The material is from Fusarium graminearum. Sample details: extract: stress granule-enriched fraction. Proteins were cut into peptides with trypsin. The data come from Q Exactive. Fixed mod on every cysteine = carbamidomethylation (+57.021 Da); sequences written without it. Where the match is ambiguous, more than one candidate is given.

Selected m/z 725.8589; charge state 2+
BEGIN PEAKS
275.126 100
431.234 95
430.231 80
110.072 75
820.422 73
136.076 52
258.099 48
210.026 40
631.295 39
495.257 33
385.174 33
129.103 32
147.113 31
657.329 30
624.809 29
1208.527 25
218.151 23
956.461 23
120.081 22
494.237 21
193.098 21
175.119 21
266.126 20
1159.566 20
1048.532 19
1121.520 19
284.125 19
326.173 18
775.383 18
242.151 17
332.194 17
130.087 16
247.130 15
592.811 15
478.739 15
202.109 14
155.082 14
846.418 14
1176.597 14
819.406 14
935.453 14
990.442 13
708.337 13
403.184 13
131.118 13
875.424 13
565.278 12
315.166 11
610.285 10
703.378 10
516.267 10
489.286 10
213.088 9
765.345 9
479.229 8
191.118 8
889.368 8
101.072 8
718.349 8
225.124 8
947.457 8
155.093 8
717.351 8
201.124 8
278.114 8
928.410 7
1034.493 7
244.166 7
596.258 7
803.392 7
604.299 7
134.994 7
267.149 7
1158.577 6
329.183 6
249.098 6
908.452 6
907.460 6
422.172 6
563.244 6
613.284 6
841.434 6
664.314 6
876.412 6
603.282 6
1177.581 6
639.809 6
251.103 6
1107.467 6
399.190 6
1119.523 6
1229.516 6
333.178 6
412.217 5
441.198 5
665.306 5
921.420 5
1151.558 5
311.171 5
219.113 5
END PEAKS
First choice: HHQIDPLDYNAK
Estimated confidence: 99%
Modifications: none
Elemental formula: C64H95N19O20
Monoisotopic mass: 1449.7001 Da
Precursor mass error: +2.2 ppm
Matched intensity: 51%
Bonds covered: 10 of 11
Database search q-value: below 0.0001
Precursor neutral mass: 1449.703 Da
Order not shown by the fragments: P6-L7
Peak identities:
101.072,imm. Q
110.072,imm. H
129.103,y(1)-H2O+
130.087,y(1)-NH3+
136.076,imm. Y
147.113,y(1)+
201.124,y(2)-NH3+
213.088,int(DP)
218.151,y(2)+
247.130,a(2)+
266.126,int(HQ)
275.126,b(2)+
278.114,int(YN)
315.166,y(3)-NH3+
326.173,int(IDP)
332.194,y(3)+
385.174,b(3)-H2O+
403.184,b(3)+
412.217,b(7)-H2O++
441.198,int(DPLD)
478.739,b(8)++
494.237,int(HQID)
495.257,y(4)+
516.267,b(4)+
603.282,int(PLDYN)
610.285,y(5)+
613.284,b(5)-H2O+
631.295,b(5)+
657.329,y(11)++
717.351,parent-NH3++
803.392,y(7)-NH3+
820.422,y(7)+
841.434,b(7)+
935.453,y(8)+
956.461,b(8)+
1048.532,y(9)+
1119.523,b(9)+
1158.577,y(10)-H2O+
1159.566,y(10)-NH3+
1176.597,y(10)+
Another precursor seems to contribute: IQSMDGDVDVSQR/2 at m/z 725.33, with y(1)+ 175.119, b(2)+ 242.151, b(3)+ 329.183, y(6)+ 703.378, y(8)+ 875.424, y(11)+ 1208.527